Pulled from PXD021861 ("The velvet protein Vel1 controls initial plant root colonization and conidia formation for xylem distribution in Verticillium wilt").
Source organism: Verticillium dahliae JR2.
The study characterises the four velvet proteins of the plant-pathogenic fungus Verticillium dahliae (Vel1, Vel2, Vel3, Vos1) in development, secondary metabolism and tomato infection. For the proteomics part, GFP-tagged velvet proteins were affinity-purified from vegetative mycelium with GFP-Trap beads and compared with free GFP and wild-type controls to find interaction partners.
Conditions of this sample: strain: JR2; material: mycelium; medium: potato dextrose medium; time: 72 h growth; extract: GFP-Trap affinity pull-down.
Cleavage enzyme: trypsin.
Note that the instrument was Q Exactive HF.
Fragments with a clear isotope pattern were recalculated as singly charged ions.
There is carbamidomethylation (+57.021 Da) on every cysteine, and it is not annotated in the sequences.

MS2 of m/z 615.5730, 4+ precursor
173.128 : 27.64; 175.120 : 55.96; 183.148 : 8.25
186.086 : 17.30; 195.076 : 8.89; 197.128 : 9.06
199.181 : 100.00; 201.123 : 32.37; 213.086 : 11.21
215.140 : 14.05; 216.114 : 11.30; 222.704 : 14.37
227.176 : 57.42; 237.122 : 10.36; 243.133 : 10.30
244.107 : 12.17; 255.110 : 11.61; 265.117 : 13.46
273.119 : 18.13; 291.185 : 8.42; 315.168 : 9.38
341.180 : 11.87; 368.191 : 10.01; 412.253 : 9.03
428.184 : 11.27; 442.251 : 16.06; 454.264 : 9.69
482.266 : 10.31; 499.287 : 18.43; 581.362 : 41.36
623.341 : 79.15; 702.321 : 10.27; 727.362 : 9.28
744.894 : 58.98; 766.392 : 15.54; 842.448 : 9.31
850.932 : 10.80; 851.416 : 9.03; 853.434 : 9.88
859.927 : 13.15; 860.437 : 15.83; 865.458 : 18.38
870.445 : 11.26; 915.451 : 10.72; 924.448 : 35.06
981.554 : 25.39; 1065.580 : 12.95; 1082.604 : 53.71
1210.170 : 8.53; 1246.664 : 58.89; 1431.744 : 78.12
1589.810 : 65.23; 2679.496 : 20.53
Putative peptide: LLANSLEETGWYTVVSDIHRR, probability 99%
Chemical formula: C109H171N31O34; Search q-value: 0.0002
Matched peaks: 173.128 SL-28 internal, 175.120 y1, 186.086 AN internal, 199.181 a2, 201.123 SL internal, 215.140 LE-28 internal, 216.114 GW-28 internal, 227.176 b2, 237.122 YT-28 internal, 243.133 LE internal, 244.107 GW internal, 255.110 ANS-18 internal, 265.117 YT internal, 273.119 ANS internal, 291.185 y4(2+), 412.253 b4, 482.266 b5-17, 499.287 b5, 581.362 y4, 623.341 y10(2+), 744.894 y12(2+), 766.392 y6-17, 850.932 y14-18(2+), 851.416 y14-17(2+), 853.434 b8-17, 859.927 y14(2+), 865.458 y7-17, 870.445 b8, 915.451 y15-18(2+), 924.448 y15(2+), 981.554 y8, 1065.580 y9-17, 1082.604 y9, 1431.744 y11, 1589.810 y13